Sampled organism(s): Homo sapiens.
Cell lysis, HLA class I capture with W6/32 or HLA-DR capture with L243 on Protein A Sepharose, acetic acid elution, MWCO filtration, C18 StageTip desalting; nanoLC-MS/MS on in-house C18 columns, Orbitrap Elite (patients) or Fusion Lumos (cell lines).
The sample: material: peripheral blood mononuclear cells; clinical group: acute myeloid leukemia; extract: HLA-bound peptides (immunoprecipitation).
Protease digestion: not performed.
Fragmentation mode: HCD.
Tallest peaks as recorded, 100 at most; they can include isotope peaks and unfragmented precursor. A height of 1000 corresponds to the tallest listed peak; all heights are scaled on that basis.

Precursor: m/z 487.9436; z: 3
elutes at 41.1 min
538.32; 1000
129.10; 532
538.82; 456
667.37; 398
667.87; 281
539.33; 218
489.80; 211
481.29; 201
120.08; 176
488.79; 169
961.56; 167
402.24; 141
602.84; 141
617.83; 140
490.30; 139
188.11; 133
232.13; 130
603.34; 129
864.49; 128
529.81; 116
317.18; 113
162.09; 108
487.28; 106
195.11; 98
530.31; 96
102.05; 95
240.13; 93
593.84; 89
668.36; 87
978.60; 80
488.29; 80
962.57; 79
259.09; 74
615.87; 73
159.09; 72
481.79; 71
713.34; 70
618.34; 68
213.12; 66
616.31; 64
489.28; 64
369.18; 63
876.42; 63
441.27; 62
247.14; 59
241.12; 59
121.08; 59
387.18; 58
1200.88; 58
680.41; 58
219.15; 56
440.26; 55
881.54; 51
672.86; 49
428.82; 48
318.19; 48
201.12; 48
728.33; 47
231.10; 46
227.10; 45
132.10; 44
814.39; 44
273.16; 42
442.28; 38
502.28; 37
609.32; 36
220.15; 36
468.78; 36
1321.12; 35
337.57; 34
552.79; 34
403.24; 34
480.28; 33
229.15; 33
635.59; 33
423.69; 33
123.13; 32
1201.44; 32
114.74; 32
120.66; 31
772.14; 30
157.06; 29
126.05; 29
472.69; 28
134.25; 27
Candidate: KEEPPPSRVPRAV (0.90)
Modified residues: none; Molecular formula: C64H108N20O19; Theoretical neutral mass: 1460.8100 Da; Explained intensity: 53%; Backbone bonds with an ion: 5 of 12; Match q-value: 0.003; Protein match: Arf-GAP with Rho-GAP domain, ANK repeat and PH domain-containing protein 1 (ARAP1, Q96P48); Protein positions: 249-261; Organism: Homo sapiens; Observed mass: 1460.809 Da
Peaks accounted for: 538.32: y10++ | 538.82: y10++ M+1 | 667.37: y12++ | 667.87: y12++ M+1 | 539.33: y10++ M+2 | 489.80: y9++ | 481.29: y9-NH3++ | 961.56: y9-NH3 | 602.84: y11++ | 490.30: y9++ M+1 | 603.34: y11++ M+1 | 529.81: y10-NH3++ | 195.11: int. PP | 530.31: y10-NH3++ M+1 | 102.05: imm(E) | 240.13: b2-H2O | 593.84: y11-H2O++ | 668.36: y12++ M+2 | 259.09: int. EE | 481.79: y9-NH3++ M+1 | 369.18: b3-H2O | 441.27: y8++ | 241.12: b2-NH3 | 440.26: int. PSRV | 881.54: y8 | 231.10: int. EE-CO | 227.10: int. EP